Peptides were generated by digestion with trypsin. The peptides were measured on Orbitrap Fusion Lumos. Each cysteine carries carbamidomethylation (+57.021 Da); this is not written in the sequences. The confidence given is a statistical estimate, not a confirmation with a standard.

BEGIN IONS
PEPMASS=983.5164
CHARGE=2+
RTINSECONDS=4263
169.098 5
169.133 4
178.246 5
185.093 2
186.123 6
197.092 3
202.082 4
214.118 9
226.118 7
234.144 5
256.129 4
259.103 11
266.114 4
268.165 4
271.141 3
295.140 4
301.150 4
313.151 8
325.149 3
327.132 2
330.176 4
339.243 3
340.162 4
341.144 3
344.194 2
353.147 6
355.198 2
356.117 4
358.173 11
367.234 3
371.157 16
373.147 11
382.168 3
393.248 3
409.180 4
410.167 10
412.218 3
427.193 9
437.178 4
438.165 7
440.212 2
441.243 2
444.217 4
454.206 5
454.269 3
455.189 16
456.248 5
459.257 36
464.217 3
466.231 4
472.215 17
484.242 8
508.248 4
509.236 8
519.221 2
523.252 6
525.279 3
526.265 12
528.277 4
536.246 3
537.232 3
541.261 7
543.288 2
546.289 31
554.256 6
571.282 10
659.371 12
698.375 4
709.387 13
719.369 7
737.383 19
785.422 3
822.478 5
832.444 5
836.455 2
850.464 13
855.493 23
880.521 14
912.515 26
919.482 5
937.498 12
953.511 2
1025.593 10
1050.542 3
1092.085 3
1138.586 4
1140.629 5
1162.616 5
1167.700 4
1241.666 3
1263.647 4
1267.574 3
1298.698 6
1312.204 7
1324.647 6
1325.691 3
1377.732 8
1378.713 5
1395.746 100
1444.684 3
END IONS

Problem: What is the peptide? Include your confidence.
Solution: VNSGNVPGTDLGPVISPQSK (almost certain)

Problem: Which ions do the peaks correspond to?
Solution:
mz,ion
185.093,int SP
186.123,a2
197.092,b2-NH3
202.082,int NS
214.118,b2
226.118,int PQ
234.144,y2
256.129,int PGT
259.103,int NSG
268.165,int LGP
271.141,int GNV
295.140,int SPQ-H2O
301.150,b3
313.151,int SPQ
330.176,a4
340.162,b4-H2O
341.144,b4-NH3
344.194,y3-H2O
355.198,int VPGT
358.173,b4
367.234,int LGPV
371.157,int PGTD
373.147,int NSGN
441.243,y4-H2O
444.217,a5
454.206,b5-H2O
455.189,b5-NH3
459.257,y4
472.215,b5
484.242,int PGTDL
528.277,y5-H2O
541.261,int PGTDLG
543.288,a6
546.289,y5
554.256,b6-NH3
571.282,b6
659.371,y6
698.375,y14++
855.493,y8
912.515,y9
1025.593,y10
1140.629,y11
1241.666,y12
1298.698,y13
1377.732,y14-H2O
1378.713,y14-NH3
1395.746,y14

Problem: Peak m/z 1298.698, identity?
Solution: At m/z 1298.698: y13, corresponding to the last 13 residues (GTDLGPVISPQSK), charge 1+.

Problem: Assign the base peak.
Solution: Identity of m/z 1395.746: y14 - the last 14 residues (PGTDLGPVISPQSK), charge 1+.